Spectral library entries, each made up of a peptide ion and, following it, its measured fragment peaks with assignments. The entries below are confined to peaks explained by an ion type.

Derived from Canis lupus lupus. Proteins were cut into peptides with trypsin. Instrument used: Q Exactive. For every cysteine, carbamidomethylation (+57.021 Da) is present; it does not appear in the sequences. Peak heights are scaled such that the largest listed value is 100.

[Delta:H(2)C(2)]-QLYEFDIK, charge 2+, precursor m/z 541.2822
(84.045 11.8) imm. E-H2O,
(84.081 29.0) imm. K-NH3,
(86.097 100.0) imm. L/I,
(88.040 7.6) imm. D,
(101.071 10.0) imm. Q,
(101.107 2.9) imm. K,
(102.055 7.5) imm. E,
(120.081 28.5) imm. F,
(127.086 5.5) a1,
(129.102 41.0) y1-H2O,
(130.086 24.3) y1-NH3,
(136.075 13.7) imm. Y,
(147.113 54.4) y1,
(155.081 2.1) b1,
(242.186 5.4) y2-H2O,
(260.196 49.0) y2,
(375.221 6.5) y3,
(431.225 2.6) b3,
(689.334 6.4) b5-H2O,
(707.336 6.8) b5,
(804.350 8.1) b6-H2O,
(822.365 54.1) b6
Estimated probability: 0.90